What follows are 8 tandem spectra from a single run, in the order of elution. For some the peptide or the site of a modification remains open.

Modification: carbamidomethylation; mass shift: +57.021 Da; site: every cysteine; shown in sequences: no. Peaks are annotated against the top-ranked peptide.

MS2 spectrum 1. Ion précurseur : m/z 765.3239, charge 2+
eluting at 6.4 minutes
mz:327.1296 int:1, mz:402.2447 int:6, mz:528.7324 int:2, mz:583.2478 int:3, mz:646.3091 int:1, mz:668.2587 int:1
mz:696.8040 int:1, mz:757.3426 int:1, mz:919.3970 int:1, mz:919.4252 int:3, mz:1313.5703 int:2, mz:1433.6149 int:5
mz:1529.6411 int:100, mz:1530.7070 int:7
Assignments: y4 (402.2447) | y6 (646.3091) | y9 (919.4252) | y10^2 (528.7324) | y12 (1313.5703) | b6 (668.2587) | y7-H2O (757.3426) | p (1529.6411)
Ranking:
1) SEEQHGSEEN(+0.98)GGIR: high
Calculated monoisotopic mass: 1528.6390 Da
Error: -3.8 ppm
Bond coverage: 6 of 13

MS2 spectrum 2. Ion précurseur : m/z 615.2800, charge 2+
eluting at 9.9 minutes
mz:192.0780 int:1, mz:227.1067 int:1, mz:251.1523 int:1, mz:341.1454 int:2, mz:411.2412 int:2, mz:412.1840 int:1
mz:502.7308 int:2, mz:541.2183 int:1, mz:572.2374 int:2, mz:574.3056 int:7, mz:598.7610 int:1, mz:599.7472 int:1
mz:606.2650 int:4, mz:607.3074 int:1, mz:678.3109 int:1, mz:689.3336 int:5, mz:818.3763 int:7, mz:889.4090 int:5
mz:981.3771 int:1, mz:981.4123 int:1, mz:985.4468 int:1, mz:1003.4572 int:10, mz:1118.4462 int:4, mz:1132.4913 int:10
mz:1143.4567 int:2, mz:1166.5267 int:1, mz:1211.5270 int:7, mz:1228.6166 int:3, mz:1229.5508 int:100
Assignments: y3 (411.2412) | y4 (574.3056) | y5 (689.3336) | y6 (818.3763) | y7 (889.4090) | y8 (1003.4572) | y9 (1132.4913) | b2 (227.1067) | b3 (341.1454) | b4 (412.1840) | b5 (541.2183) | y8-H2O (985.4468) | p-H2O^2 (606.2650) | p (1229.5508)
Ranking:
1) PENAEDYVHR: very high
Calculated monoisotopic mass: 1228.5473 Da
Error: -1.5 ppm
Bond coverage: 7 of 9

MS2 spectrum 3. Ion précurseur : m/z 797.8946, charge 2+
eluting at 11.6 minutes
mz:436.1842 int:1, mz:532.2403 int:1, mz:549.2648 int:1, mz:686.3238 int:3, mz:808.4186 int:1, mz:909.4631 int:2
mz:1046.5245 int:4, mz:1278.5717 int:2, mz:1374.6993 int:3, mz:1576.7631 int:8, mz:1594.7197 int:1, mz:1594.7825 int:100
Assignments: y7 (808.4186) | y8 (909.4631) | y9 (1046.5245) | y12 (1374.6993) | b4 (436.1842) | b5 (549.2648) | b6 (686.3238) | b11 (1278.5717) | b5-NH3 (532.2403) | p (1594.7825)
Ranking:
1) GYTNIHTQAYEVAK: high
Calculated monoisotopic mass: 1593.7787 Da
Error: -2.6 ppm
Bond coverage: 6 of 13

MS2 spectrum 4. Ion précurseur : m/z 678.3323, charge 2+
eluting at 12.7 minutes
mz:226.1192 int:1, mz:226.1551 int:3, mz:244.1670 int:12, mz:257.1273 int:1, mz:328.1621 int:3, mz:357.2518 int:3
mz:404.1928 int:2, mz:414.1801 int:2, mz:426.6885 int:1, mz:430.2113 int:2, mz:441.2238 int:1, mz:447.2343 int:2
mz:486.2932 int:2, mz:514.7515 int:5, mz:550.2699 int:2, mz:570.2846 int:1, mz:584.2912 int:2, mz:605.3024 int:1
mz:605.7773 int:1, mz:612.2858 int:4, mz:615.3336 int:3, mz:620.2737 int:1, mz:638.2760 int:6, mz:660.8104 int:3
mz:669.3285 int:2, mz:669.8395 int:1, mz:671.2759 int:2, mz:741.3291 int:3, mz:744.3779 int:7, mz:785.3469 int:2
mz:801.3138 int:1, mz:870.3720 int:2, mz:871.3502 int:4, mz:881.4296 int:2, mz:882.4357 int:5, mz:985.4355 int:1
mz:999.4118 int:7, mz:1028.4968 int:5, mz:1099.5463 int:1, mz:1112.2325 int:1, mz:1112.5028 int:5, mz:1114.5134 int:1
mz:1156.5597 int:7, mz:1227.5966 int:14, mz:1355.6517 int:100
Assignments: y2 (244.1670) | y3 (357.2518) | y4 (486.2932) | y5 (615.3336) | y6 (744.3779) | y7 (881.4296) | y7^2 (441.2238) | y8 (1028.4968) | y8^2 (514.7515) | y9 (1099.5463) | y9^2 (550.2699) | y10 (1156.5597) | y11 (1227.5966) | b4 (257.1273) | b5 (328.1621) | b7 (612.2858) | b8 (741.3291) | b9 (870.3720) | b10 (999.4118) | b11 (1112.5028) | y2-H2O (226.1551) | y11-H2O^2 (605.3024) | b9-H2O^2 (426.6885) | a7 (584.2912) | p-H2O^2 (669.3285) | p (1355.6517)
Ranking:
1) GAAGAFHEEELPK: very high
Calculated monoisotopic mass: 1354.6517 Da
Error: -1.2 ppm
Bond coverage: 10 of 12

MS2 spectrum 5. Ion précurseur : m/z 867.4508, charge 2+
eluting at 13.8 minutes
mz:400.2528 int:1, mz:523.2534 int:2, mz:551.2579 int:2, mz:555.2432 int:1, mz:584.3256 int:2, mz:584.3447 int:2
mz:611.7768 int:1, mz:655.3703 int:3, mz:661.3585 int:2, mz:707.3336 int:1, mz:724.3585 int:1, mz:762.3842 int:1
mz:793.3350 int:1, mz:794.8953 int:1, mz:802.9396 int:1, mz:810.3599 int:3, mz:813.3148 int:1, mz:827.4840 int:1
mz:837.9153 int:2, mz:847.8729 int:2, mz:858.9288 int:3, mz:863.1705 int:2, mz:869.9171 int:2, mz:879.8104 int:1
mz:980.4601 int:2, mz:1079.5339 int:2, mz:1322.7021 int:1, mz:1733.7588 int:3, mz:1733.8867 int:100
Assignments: y4 (400.2528) | y6 (584.3447) | y7 (655.3703) | b5 (551.2579) | b7 (810.3599) | b9 (980.4601) | b10 (1079.5339) | b7-NH3 (793.3350) | p-NH3^2 (858.9288)
Ranking:
1) ALDNHCVVAVAPSPVGK: high
Calculated monoisotopic mass: 1732.8930 Da
Error: -3.5 ppm
Bond coverage: 6 of 16

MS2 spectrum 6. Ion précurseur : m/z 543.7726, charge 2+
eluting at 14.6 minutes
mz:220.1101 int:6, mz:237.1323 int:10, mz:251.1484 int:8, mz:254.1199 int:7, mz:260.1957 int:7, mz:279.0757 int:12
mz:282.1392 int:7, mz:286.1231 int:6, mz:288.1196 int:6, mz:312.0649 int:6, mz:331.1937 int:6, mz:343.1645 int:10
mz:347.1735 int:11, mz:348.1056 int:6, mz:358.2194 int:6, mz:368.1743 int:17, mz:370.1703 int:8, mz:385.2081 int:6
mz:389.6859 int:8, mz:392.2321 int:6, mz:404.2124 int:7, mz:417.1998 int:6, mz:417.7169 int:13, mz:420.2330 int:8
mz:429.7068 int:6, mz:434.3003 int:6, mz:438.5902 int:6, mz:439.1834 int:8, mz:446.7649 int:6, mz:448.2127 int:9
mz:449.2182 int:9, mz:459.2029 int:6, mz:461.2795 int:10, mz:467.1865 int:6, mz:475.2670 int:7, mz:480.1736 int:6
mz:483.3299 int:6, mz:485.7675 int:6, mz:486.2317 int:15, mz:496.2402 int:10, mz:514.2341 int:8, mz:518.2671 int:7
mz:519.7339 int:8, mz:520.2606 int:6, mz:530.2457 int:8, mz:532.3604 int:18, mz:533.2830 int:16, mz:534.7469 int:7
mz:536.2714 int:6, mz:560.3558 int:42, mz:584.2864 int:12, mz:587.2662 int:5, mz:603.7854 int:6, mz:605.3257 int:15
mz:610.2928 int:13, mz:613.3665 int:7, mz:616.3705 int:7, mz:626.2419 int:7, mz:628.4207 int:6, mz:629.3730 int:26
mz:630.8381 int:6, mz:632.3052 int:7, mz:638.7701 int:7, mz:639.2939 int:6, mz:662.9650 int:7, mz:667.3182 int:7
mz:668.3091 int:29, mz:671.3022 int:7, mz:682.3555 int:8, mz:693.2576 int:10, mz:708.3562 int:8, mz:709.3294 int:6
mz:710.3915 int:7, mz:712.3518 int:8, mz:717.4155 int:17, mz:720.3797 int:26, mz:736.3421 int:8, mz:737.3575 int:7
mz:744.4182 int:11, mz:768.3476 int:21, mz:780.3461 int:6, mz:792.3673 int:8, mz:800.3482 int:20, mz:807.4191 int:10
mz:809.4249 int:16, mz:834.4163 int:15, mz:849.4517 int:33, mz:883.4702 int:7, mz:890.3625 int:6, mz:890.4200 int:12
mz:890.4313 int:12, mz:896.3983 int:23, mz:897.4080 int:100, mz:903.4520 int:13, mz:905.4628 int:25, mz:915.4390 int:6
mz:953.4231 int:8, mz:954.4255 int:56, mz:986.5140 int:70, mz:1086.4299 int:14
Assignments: b2 (251.1484) | b4 (461.2795) | b5 (560.3558) | b6 (720.3797) | b7 (834.4163) | b7^2 (417.7169) | b8 (905.4628) | a5 (532.3604)
Ranking:
1) LHPLVCNAY: low

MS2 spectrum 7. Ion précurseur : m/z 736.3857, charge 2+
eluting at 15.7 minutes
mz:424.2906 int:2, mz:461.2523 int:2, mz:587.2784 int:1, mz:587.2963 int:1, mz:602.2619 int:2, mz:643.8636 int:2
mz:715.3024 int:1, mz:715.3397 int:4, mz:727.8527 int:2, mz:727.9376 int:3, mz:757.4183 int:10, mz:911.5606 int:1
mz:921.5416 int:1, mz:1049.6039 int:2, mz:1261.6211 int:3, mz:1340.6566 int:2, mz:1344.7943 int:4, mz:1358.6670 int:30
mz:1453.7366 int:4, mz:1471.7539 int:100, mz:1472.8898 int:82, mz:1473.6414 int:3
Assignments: y7 (757.4183) | y12 (1261.6211) | y13 (1358.6670) | b6 (587.2784) | b7 (715.3397) | y13-H2O (1340.6566) | p (1471.7539)
Ranking:
1) IPTGSMQPSLN(+0.98)GIR: low

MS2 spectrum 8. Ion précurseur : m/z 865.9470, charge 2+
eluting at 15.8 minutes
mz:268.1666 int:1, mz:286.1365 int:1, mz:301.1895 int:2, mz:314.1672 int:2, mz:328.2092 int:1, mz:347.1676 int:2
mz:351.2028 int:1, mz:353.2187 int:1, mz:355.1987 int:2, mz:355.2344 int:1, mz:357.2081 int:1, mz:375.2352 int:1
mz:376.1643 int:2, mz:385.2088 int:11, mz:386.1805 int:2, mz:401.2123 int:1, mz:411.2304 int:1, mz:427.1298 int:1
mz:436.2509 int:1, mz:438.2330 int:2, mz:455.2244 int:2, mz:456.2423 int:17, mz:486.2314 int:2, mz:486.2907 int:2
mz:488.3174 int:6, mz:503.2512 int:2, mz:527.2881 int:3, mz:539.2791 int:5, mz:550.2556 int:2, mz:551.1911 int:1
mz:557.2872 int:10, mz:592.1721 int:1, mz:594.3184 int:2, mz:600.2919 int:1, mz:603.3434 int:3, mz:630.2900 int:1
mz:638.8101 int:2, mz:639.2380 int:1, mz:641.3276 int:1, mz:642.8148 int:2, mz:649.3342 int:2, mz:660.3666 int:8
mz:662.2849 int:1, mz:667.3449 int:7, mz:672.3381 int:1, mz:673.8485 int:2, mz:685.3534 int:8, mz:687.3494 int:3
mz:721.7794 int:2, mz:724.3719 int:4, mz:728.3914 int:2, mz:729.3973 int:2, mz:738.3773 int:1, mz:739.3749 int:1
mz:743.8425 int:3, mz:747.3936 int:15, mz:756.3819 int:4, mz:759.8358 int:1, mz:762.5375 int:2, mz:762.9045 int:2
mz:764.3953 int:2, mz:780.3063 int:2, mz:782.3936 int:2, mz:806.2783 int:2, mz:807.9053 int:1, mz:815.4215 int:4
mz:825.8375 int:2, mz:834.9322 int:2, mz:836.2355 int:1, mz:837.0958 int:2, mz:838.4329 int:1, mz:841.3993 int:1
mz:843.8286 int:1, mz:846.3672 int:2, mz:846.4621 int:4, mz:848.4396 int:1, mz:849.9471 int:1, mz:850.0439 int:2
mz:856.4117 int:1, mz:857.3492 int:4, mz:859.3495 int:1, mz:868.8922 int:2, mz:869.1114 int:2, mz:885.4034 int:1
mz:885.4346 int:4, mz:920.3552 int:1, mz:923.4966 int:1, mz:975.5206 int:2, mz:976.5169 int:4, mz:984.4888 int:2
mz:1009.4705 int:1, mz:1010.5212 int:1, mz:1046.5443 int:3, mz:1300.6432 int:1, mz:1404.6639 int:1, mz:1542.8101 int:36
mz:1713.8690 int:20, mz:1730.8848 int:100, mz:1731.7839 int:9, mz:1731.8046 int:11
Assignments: y3 (375.2352) | y4 (488.3174) | y5 (603.3434) | y6 (660.3666) | y7 (747.3936) | y8 (846.4621) | y9 (975.5206) | y10 (1046.5443) | y13^2 (673.8485) | y15 (1542.8101) | y16^2 (815.4215) | b3 (286.1365) | b4 (385.2088) | b5 (456.2423) | b6 (557.2872) | b7 (685.3534) | b8 (756.3819) | b9 (885.4346) | b10 (984.4888) | y7-H2O (729.3973) | y15-H2O^2 (762.9045) | b5-H2O (438.2330) | b6-H2O (539.2791) | b7-H2O (667.3449) | b8-H2O (738.3773) | b8-NH3 (739.3749) | a8 (728.3914) | p (1730.8848) | internal PVA (268.1666) | internal SPVA (355.1987)
Ranking:
1) TSPVATQAEVSGDISLR: very high
Calculated monoisotopic mass: 1729.8846 Da
Error: -3.0 ppm
Bond coverage: 14 of 16

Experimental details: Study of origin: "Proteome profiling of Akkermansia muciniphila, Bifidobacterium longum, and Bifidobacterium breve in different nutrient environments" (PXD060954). In terms of species, the sample is from Akkermansia muciniphila ATCC BAA-835. Recorded for this sample: strain: ATCC BAA-835; treatment: monoculture; medium: BHI base medium; material: cell pellet; time: 24 h. The protease used was trypsin. Spectrometer: timsTOF Pro.